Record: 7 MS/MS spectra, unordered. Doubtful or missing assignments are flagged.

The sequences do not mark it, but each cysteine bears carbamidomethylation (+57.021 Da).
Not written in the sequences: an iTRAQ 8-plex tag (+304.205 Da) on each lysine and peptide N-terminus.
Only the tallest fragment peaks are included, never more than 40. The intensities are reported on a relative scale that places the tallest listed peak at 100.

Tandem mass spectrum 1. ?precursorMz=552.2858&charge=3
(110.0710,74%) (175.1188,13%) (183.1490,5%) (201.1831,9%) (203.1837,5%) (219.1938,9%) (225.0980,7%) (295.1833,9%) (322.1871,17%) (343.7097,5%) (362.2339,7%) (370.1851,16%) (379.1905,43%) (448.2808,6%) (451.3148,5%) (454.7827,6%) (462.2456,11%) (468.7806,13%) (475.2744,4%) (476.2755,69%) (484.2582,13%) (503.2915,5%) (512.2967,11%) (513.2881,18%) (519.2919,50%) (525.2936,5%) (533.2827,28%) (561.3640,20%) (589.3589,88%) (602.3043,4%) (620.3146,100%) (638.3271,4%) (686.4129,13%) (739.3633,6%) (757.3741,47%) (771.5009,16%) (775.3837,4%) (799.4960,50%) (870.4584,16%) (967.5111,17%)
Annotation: none made
Assignment: no confident match

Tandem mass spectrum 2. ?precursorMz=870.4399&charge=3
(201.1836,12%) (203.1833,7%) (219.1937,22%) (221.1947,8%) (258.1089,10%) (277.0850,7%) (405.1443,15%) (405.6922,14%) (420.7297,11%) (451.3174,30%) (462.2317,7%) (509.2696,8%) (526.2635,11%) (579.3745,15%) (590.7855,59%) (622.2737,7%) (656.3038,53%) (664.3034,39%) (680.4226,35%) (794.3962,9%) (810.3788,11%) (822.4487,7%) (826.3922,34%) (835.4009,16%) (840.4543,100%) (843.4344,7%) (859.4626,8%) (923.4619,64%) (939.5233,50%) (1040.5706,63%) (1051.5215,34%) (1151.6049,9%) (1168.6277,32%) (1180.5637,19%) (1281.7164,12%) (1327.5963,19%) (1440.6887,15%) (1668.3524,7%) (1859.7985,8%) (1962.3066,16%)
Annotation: y1 +K 451.3174; y2 +Q 579.3745; y3 +T 680.4226; y4 +C 840.4543; y4^2+ 420.7297; y5 +V 939.5233; y6 +T 1040.5706; y7 +Q 1168.6277; y8 +L 1281.7164; y11^2+ +QEM[Oxidation] 843.4344; b2 +GM[Oxidation] 509.2696; b3 +M[Oxidation] 656.3038; b5 +PG 810.3788; b6 +I 923.4619; b7 +Q 1051.5215; b8 +E 1180.5637; b9 +M[Oxidation] 1327.5963; b10 +L 1440.6887; y4-H2O 822.4487; y7-NH3 1151.6049; b6-CH4SO 859.4626; QE internal 258.1089; EM[Oxidation] internal 277.0850; QEM[Oxidation] internal 405.1443
Assignment: GM[Oxidation]M[Oxidation]PGIQEM[Oxidation]LQTVCTQK picked at isotope +1, confident, 99%
Calculated mass: 2607.2990 Da

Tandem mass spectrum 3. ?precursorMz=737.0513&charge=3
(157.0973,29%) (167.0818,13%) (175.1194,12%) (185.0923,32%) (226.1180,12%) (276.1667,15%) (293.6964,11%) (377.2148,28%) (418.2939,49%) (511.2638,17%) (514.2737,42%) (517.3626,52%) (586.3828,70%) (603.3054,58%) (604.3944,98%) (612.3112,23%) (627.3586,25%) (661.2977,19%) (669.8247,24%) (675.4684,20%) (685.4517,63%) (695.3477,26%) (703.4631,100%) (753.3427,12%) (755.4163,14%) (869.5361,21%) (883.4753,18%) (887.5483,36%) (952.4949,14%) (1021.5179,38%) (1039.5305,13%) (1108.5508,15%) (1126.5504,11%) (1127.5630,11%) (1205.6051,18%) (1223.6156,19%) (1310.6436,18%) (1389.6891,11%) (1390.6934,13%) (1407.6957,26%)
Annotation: none made
Assignment: unknown

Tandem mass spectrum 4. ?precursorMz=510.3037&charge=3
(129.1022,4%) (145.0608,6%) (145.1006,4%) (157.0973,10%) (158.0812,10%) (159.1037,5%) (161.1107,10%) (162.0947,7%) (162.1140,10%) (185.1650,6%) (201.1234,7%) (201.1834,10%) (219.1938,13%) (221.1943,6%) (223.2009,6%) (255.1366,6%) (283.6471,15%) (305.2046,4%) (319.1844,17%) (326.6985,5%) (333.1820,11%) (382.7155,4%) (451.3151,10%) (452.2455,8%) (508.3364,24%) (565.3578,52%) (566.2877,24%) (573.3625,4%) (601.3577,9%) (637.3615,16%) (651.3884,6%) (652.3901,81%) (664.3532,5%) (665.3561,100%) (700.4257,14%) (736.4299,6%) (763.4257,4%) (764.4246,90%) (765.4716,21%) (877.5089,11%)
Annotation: y1 +K 451.3151; y2 +G 508.3364; y3 +G 565.3578; y4 +S 652.3901; y4^2+ 326.6985; y5 +I 765.4716; b1 +M[Oxidation] 452.2455; b3 +GG 566.2877; b4 +V 665.3561; b5 +V 764.4246; b6 +I 877.5089; b4-CH4SO 601.3577; b5-CH4SO 700.4257; a4 637.3615; a5 736.4299; GV-CO internal 129.1022; SG internal 145.0608; GV internal 157.0973; IS internal 201.1234
Assignment: M[Oxidation]GGVVISGGK, confident, 99%
Calculated mass: 1527.8904 Da

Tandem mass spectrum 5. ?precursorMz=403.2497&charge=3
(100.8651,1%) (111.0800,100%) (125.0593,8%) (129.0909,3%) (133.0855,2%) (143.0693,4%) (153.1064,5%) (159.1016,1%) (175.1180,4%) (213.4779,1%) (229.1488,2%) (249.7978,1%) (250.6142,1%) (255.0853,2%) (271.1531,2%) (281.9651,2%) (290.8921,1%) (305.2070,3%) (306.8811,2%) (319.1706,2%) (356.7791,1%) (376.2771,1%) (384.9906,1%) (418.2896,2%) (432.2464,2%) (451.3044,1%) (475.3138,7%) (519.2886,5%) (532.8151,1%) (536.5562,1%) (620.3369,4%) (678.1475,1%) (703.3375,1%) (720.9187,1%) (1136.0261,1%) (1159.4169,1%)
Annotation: none made
Assignment: no peptide assigned

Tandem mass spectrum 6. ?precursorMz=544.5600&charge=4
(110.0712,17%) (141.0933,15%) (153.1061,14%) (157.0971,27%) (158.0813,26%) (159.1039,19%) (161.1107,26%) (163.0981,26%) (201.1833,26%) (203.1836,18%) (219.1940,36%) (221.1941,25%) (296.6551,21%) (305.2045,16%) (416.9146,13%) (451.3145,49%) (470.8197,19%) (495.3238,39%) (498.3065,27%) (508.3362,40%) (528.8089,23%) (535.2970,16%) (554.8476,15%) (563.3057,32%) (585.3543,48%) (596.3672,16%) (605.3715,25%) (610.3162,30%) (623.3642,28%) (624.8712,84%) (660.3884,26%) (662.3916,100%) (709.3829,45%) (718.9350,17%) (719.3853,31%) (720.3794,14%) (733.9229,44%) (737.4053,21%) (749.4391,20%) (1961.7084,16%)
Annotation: none made
Assignment: no confident match

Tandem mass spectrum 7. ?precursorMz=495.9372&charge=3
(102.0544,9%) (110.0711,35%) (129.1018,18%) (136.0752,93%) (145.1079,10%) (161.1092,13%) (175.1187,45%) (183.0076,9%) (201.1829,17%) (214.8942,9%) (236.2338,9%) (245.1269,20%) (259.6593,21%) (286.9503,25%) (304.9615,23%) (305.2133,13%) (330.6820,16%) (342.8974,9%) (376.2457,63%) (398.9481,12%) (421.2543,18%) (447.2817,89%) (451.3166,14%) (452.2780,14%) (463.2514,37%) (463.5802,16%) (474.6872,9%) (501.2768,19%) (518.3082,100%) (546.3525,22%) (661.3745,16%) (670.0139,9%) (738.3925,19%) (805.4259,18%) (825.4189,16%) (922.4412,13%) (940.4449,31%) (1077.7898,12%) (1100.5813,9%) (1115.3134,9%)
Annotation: y1 +R 175.1187; y3 +FV 421.2543; y4 +P 518.3082; y4^2+ 259.6593; y6 +GY 738.3925; y7 +S 825.4189; y8 +D 940.4449; b1 +A 376.2457; b2 +A 447.2817; b3 +V 546.3525; b4 +D 661.3745; b6 +SG 805.4259; y4-NH3 501.2768; y8-H2O 922.4412; PF internal 245.1269; imm(Y) 136.0752; intact tag 305.2133
Assignment: AAVDSGYPFVR, confident, 99%
Calculated mass: 1484.7930 Da

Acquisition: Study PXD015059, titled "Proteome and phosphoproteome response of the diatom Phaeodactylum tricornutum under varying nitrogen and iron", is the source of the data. Sampled organism(s): Phaeodactylum tricornutum. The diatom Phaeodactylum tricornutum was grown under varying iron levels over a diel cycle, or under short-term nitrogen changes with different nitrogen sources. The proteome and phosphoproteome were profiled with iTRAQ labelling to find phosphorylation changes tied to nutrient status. Recorded on LTQ Orbitrap Velos.